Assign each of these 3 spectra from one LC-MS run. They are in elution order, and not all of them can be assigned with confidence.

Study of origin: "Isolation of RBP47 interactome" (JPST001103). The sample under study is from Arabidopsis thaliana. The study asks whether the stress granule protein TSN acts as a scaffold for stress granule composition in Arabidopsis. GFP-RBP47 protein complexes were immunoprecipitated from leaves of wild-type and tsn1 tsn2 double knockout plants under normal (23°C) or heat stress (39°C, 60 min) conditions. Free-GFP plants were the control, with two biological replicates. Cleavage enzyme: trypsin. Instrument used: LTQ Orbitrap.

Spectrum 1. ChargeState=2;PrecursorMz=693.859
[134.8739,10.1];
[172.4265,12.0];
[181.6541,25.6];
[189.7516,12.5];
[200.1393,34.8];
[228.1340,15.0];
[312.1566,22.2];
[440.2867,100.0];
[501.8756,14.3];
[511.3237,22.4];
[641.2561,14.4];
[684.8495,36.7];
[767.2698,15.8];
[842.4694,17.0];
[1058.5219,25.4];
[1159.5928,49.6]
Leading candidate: QVTTDTTEAPPVK
Certainty: 0.90
Could also be: none found
Modifications: none
Intensity explained: 75%
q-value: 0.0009
Measured neutral mass: 1385.703 Da
Specificity: one end was not made by the enzyme
Fragment assignments:
440.29 y4
511.32 y5 +A
842.47 y8 +TTE
1058.52 y10 +TD
1159.59 y11 +T
228.13 b2 +QV
312.16 b3-17
200.14 a2
684.85 p-18^2

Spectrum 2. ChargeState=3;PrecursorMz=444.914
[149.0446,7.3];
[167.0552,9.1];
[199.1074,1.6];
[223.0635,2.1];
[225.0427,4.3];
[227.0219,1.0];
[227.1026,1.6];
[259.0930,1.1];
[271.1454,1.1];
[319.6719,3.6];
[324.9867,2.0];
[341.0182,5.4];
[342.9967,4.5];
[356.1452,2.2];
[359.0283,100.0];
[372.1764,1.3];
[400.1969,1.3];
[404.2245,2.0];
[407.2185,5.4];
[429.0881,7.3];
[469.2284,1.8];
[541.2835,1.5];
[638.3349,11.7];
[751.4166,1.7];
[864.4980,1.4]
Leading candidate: LPESLIRYDAR
Certainty: 0.35
Could also be: anything else (confidence 0.65)
Measured neutral mass: 1331.720 Da
Fragment assignments:
407.22 y10^3

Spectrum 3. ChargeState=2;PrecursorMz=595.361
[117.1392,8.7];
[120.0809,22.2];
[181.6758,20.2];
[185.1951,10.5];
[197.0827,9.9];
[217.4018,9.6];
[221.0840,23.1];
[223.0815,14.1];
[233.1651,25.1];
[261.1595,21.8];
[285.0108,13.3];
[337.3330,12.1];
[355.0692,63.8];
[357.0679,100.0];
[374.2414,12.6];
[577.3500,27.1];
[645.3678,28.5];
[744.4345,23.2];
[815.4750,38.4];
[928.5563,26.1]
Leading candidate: FIIALNKVDR as its M+1 isotope
Certainty: 0.80
Could also be: anything else (confidence 0.20)
Measured neutral mass: 1188.707 Da (M+1 peak)
Fragment assignments:
744.43 y6
815.48 y7 +A
928.56 y8 +I
261.16 b2 +FI
374.24 b3 +I
233.17 a2
120.08 imm. F